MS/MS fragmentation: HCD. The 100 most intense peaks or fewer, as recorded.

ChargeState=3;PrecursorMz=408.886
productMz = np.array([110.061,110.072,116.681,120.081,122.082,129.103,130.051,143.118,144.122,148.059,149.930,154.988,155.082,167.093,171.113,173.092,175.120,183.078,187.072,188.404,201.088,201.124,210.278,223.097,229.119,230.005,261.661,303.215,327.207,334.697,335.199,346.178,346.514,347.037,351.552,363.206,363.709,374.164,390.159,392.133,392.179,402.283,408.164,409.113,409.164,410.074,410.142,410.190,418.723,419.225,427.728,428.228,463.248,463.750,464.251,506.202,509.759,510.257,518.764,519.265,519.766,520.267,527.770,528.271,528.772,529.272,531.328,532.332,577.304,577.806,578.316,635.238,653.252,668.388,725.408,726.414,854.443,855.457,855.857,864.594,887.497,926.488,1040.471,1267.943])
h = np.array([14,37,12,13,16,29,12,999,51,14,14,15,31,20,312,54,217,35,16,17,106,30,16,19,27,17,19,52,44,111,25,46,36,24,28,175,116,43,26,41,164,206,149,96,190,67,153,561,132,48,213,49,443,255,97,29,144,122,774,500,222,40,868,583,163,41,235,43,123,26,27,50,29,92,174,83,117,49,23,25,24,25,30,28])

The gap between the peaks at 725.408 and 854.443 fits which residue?
Measured gap 129.035 versus residue mass 129.043: a match to glutamate (E).

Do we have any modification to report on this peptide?
No.

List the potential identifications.
  AVEAEGHEVKR 0.99

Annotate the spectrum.
  110.072 immonium H
  143.118 a2
  144.122 a2 isotope
  171.113 b2
  173.092 int(EA-28)
  175.120 y1
  183.078 int(EA-18)
  187.072 int(EG)
  201.088 int(EA)
  201.124 int(VE-28)
  229.119 int(VE)
  303.215 y2
  334.697 y5(2+)
  335.199 y5(2+) isotope
  363.206 y6(2+)
  363.709 y6(2+) isotope
  402.283 y3
  418.723 y7-18(2+)
  419.225 y7-18(2+) isotope
  427.728 y7(2+)
  428.228 y7(2+) isotope
  463.248 y8(2+)
  463.750 y8(2+) isotope
  464.251 y8(2+) 2nd isotope
  518.764 y9-18(2+)
  519.265 y9-18(2+) isotope
  519.766 y9-18(2+) 2nd isotope
  520.267 y9-18(2+) 3rd isotope
  527.770 y9(2+)
  528.271 y9(2+) isotope
  528.772 y9(2+) 2nd isotope
  529.272 y9(2+) 3rd isotope
  531.328 y4
  532.332 y4 isotope
  577.304 y10(2+)
  577.806 y10(2+) isotope
  668.388 y5
  725.408 y6
  726.414 y6 isotope
  854.443 y7

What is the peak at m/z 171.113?
The peak at m/z 171.113 is the ion b2, which here means the first 2 residues (AV), charge 1+.

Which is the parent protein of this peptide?
Serine/threonine-protein phosphatase 4 regulatory subunit 2 (PPP4R2, Q9NY27), residues 237 to 247.

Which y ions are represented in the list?
y1, y2, y3, y4, y5, y6, y7, y8, y9 and y10.

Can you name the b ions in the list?
b2.